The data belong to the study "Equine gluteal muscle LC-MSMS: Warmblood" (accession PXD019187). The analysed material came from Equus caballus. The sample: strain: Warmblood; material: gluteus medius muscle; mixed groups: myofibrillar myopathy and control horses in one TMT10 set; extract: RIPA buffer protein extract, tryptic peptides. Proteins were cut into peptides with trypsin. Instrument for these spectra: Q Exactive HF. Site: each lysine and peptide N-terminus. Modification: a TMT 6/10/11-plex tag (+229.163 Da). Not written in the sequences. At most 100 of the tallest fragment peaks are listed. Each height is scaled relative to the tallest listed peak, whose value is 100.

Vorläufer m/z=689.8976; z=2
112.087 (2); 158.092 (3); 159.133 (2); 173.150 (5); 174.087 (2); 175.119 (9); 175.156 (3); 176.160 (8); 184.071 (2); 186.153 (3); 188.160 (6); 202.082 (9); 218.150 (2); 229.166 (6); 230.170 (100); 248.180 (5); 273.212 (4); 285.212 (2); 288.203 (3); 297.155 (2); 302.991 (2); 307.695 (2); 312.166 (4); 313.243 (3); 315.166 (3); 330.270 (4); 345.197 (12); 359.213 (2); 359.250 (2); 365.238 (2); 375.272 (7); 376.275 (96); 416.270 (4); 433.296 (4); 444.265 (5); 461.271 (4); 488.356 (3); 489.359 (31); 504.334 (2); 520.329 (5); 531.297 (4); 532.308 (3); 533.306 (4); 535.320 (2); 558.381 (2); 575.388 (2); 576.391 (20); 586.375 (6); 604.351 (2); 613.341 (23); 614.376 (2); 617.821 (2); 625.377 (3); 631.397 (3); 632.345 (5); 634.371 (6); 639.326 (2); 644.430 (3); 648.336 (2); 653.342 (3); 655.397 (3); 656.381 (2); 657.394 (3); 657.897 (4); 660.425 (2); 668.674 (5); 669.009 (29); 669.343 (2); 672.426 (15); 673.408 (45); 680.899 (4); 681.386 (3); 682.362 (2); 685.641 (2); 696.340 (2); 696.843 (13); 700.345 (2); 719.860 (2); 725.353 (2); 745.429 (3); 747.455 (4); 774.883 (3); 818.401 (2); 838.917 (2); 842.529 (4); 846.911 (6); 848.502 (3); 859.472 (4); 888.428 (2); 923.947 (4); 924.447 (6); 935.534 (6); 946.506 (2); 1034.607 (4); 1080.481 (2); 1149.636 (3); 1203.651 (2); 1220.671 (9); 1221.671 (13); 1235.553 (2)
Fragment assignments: 376.28 y1, 433.30 y2, 520.33 y3, 634.37 y4, 747.46 y5, 848.50 y6, 935.53 y7, 1034.61 y8, 345.20 b1, 444.27 b2, 531.30 b3, 632.35 b4, 745.43 b5, 859.47 b6, 946.51 b7, 359.25 y1-NH3, 416.27 a2, 604.35 a4, 680.90 precursor-H2O^2+, 681.39 precursor-NH3^2+, 297.16 LNS-H2O internal, 315.17 LNS internal, 230.17 intact tag
Possible sequences:
* DVSTLNSGK (prob. 0.99)
PTMs: only the fixed ones; Elemental formula: C53[13C]8H105N13[15N]2O20; Backbone bonds with an ion: 8 of 8; Protein: Dolichyl-diphosphooligosaccharide--protein glycosyltransferase subunit 1 (RPN1, A0A3Q2HGV6); Protein's organism: Equus caballus; Order not fixed by the main ion series: none